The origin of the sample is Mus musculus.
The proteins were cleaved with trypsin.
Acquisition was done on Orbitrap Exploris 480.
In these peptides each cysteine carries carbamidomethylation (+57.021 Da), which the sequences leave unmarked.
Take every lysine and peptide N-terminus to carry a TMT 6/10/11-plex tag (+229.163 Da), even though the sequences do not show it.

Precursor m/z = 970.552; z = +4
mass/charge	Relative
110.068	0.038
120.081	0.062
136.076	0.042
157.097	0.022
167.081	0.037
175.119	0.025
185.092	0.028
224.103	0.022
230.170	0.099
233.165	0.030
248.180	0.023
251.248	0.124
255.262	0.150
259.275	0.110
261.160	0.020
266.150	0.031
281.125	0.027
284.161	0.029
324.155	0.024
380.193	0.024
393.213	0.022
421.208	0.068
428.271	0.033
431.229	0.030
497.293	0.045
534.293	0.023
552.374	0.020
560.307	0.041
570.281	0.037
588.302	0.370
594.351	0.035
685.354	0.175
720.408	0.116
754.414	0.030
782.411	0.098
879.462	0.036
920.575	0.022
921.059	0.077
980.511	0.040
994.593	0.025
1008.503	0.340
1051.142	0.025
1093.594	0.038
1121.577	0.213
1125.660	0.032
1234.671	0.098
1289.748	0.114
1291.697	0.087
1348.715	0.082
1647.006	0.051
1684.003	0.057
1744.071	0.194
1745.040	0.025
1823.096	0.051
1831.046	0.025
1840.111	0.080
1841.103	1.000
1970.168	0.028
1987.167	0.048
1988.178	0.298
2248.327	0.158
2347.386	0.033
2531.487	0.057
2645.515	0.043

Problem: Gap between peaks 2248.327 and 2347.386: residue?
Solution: The interval measures 99.059 and matches valine (V), residue mass 99.068.

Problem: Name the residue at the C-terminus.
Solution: Arginine, symbol R.

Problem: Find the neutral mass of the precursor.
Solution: 3878.179 Da, calculated as (m/z − 1.00728) × 4.

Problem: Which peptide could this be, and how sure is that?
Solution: PTCPPPELLGGPSVFIFPPKPKDTLMISR, probability 99%

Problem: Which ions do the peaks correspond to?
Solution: 175.119: y1; 720.408: y6; 1289.748: y9; 1647.006: y10; 1744.071: y11; 1841.103: y12; 921.059: y12^2; 1988.178: y13; 994.593: y13^2; 1051.142: y14^2; 2248.327: y15; 2347.386: y16; 2531.487: y18; 2645.515: y20; 428.271: b2; 588.302: b3; 685.354: b4; 782.411: b5; 879.462: b6; 1008.503: b7; 1121.577: b8; 1234.671: b9; 1291.697: b10; 1348.715: b11; 1823.096: y12-H2O; 1970.168: y13-H2O; 560.307: a3; 754.414: a5; 980.511: a7; 1093.594: a8; 157.097: internal PS-CO; 167.081: internal PS-H2O; 185.092: internal PS; 233.165: internal FI-CO; 261.160: internal FI; 266.150: internal PSV-H2O; 284.161: internal PSV; 324.155: internal PPE; 421.208: internal PPPE; 431.229: internal PSVF; 534.293: internal PPPEL; 552.374: internal PPK; 120.081: immonium F; 230.170: cleaved tag

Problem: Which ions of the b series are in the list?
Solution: b2, b3, b4, b5, b6, b7, b8, b9, b10 and b11.

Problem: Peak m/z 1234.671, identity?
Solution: The signal at m/z 1234.671 is annotated b9: the first 9 residues (PTCPPPELL), charge 1+.